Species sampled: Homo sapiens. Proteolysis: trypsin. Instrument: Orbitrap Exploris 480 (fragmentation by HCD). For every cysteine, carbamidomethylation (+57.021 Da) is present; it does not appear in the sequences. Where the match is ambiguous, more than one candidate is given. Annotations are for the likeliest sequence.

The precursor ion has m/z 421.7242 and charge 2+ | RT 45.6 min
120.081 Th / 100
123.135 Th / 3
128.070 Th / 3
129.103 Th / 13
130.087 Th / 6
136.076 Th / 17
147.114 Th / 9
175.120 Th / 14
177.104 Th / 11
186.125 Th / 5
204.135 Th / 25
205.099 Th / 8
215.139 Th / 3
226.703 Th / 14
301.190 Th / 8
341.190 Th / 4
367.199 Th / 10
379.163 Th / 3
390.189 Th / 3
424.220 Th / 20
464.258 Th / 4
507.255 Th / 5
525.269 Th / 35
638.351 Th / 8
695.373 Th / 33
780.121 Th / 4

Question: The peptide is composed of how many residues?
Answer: It has 8 residues.

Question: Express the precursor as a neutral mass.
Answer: The value is 841.434 Da, the product of (m/z − 1.00728) and 2.

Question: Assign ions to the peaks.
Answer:
147.11 → y1
204.14 → y2
367.20 → y3
424.22 → y4
525.27 → y5
638.35 → y6
695.37 → y7
205.10 → b2
129.10 → y1-H2O
130.09 → y1-NH3
186.13 → y2-H2O
507.26 → y5-H2O
177.10 → a2
215.14 → internal IT
379.16 → internal TGYG
120.08 → immonium F
136.08 → immonium Y

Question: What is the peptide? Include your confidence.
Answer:
* FGITGYGK 99%

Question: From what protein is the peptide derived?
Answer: 40S small subunit processome assembly factor 1 (FSAF1, Q8NDD1), residues 178 to 185.

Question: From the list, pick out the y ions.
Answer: y1, y2, y3, y4, y5, y6 and y7.

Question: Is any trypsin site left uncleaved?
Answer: None present.